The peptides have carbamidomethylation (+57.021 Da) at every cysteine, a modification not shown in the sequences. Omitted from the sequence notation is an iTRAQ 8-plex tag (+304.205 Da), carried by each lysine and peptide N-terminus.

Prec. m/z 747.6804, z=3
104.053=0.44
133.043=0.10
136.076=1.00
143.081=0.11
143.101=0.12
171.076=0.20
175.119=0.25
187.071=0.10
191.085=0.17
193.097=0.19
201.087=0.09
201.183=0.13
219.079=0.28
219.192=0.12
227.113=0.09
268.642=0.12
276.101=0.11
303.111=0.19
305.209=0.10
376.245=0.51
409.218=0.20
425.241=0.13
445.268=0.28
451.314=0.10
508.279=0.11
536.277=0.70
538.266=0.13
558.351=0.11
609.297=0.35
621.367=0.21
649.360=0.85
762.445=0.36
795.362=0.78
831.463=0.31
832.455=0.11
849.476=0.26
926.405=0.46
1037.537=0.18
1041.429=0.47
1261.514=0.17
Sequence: ACLISMGYN[+0.9840]M[+15.9949]GEAEFAR
Posterior probability: 0.98
Mods: deamidation on N9 and oxidation on M10
Precursor mass error: -1.1 ppm
Backbone bonds with an ion: 10 of 16
Precursor neutral mass: 2240.019 Da
Fragment matches: immonium M = 104.05, immonium C(cam) = 133.04, immonium Y = 136.08, y1 = 175.12, int(GE) = 187.07, int(SM-CO) = 191.09, int(EA) = 201.09, int(SM) = 219.08, int(SMG) = 276.10, tag ion = 305.21, b1 = 376.25, a2 = 508.28, b2 = 536.28, a3 = 621.37, b3 = 649.36, b4 = 762.45, b5-H2O = 831.46, b5 = 849.48, y8 = 926.41, b7 = 1037.54, y9 = 1041.43, y11 = 1261.51

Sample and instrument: Digestion was done with trypsin. What were the spectra measured on? Q Exactive.